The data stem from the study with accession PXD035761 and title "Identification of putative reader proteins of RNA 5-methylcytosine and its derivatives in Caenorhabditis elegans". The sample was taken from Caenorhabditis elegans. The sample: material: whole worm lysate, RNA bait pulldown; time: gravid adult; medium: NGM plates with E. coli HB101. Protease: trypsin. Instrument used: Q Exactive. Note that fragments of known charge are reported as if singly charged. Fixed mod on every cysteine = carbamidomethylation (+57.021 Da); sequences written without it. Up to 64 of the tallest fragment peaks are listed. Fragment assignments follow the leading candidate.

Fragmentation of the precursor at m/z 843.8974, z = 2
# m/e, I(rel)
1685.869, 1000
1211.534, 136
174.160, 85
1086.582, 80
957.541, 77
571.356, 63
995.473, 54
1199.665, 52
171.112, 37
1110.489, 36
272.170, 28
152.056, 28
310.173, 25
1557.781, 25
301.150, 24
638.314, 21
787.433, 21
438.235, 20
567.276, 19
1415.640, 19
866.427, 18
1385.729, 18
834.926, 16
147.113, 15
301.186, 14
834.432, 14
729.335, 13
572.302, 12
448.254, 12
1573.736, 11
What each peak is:
* 147.113 = y1
* 310.173 = y2
* 438.235 = y3
* 567.276 = y4
* 638.314 = y5
* 866.427 = y7
* 995.473 = y8
* 1110.489 = y9
* 1211.534 = y10
* 1415.640 = y12
* 171.112 = b2
Plausible peptides:
1. IGTGFTDEDLAEQYK - 99%
Chemical formula: C74H111N17O28
Calculated mass: 1685.7784 Da
Backbone bonds with an ion: 11 of 14
Protein match: DNA ligase 1 (lig-1, Q27474)
Neutral mass: 1685.780 Da
Order taken from the database: I1-G2, G4-F5, D9-L10